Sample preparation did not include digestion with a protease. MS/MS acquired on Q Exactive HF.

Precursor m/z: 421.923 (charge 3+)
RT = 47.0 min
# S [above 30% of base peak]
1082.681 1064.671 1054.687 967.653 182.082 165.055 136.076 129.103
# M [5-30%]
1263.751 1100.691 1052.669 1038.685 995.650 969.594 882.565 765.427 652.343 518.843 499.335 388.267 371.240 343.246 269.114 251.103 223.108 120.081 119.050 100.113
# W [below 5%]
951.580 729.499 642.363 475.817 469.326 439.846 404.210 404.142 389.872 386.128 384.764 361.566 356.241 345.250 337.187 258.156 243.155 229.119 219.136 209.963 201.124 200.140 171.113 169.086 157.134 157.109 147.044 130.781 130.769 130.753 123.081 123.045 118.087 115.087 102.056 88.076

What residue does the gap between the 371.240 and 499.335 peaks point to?
The gap amounts to 128.095; the matching residue is lysine (K) at residue mass 128.095.

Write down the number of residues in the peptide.
Residue count: 10.

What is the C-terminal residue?
Y, tyrosine.

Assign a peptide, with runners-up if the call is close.
RTIKIRNISY
Conf.: 0.99
Other possibilities: nothing close

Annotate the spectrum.
136.076 (Y immonium), 182.082 (y1), 201.124 (internal IS), 251.103 (y2-H2O), 258.156 (b2), 269.114 (y2), 343.246 (a3), 371.240 (b3), 384.764 (b6++), 499.335 (b4), 652.343 (y5), 765.427 (y6), 882.565 (b7), 967.653 (a8), 995.650 (b8), 1054.687 (a9), 1064.671 (b9-H2O), 1082.681 (b9), 1263.751 (prec)

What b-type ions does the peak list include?
b2, b3, b4, b6, b7, b8 and b9.

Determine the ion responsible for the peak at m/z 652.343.
What appears at m/z 652.343 is y5, namely the last 5 residues (RNISY), charge 1+.